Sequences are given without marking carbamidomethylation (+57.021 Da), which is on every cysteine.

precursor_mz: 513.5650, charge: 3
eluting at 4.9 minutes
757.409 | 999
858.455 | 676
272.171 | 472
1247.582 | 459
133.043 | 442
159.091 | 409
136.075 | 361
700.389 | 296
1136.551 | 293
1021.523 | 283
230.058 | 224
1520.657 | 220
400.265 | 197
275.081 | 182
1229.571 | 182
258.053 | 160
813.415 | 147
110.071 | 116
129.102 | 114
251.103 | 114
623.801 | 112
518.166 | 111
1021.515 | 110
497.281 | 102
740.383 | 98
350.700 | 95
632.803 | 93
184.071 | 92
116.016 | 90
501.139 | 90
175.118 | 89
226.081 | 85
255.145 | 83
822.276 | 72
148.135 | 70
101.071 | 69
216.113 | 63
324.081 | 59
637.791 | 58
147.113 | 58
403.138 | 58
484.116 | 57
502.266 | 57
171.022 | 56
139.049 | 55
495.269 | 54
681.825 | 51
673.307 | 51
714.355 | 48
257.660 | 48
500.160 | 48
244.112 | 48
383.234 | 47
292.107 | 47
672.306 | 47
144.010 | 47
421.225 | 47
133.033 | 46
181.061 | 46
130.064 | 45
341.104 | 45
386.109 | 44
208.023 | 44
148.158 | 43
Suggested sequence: CNQDYTGWNKPR (99%)
Molecular formula: C65H95N21O21S
Theoretical neutral mass: 1537.6732 Da
Explained intensity: 71%
Backbone bonds with an ion: 10 of 11
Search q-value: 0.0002
Neutral mass: 1537.673 Da
Annotated peaks:
175.118: y1 +R
272.171: y2 +P
400.265: y3 +K
257.660: y4++ +N
700.389: y5 +W
350.700: y5++
757.409: y6 +G
858.455: y7 +T
1021.523: y8 +Y
1136.551: y9 +D
632.803: y10++ +Q
275.081: b2 +CN
403.138: b3 +Q
518.166: b4 +D
255.145: y2-NH3
383.234: y3-NH3
497.281: y4-NH3
740.383: y6-NH3
421.225: y7-NH3++
502.266: y8-H2O++
1247.582: y10-NH3
623.801: y10-H2O++
258.053: b2-NH3
386.109: b3-NH3
500.160: b4-H2O
501.139: b4-NH3
822.276: b7-NH3
133.043: a1
101.071: imm. Q
136.075: imm. Y
159.091: imm. W

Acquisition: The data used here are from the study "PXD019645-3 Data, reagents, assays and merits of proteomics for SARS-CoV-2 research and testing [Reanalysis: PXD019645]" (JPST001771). Conditions of this sample: material: cells. Protein digestion was performed with trypsin. Instrument for these spectra: Orbitrap Fusion Lumos.